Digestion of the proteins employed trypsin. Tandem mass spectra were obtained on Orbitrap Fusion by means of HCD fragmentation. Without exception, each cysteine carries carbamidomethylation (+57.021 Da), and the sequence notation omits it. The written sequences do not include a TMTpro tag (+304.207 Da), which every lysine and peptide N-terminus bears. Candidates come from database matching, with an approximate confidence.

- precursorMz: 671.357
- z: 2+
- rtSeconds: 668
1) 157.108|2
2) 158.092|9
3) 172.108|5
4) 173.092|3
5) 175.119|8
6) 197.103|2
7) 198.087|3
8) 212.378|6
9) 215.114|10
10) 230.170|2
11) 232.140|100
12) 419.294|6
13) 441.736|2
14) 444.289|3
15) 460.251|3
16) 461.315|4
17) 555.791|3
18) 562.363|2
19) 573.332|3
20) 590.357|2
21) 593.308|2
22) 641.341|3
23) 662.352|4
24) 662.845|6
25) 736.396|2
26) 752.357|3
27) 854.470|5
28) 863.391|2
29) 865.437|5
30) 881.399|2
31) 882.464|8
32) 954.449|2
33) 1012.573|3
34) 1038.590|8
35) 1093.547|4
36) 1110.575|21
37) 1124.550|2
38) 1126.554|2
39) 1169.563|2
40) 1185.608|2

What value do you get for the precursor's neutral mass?
1340.699 Da, obtained as 2 × (m/z − 1.00728).

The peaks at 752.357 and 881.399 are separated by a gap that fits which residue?
Taking the difference yields 129.042, in agreement with glutamate (E), residue mass 129.043.

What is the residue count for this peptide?
It contains 8 residues.

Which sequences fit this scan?
REYEIDGR
Estimated probability: 0.99

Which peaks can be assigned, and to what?
y2 232.140 | b6 1110.575 | y2-17 215.114 | y1-17 158.092 | b4 882.464 | y1 175.119 | precursor-17^2 662.845 | b4-17 865.437 | a4 854.470 | b1 461.315 | precursor-18^2 662.352 | b6-17 1093.547 | b6^2 555.791 | y4 460.251 | b2-17 573.332 | y6 752.357 | y7-18 863.391 | b3-17 736.396 | y1-18 157.108 | b2 590.357 | y7 881.399 | a2 562.363 | b4^2 441.736

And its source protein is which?
Disks large homolog 4 (Dlg4, P31016), residues 571 to 578; it is shared, with other genes numbering 1.

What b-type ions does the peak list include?
b1, b2, b4 and b6.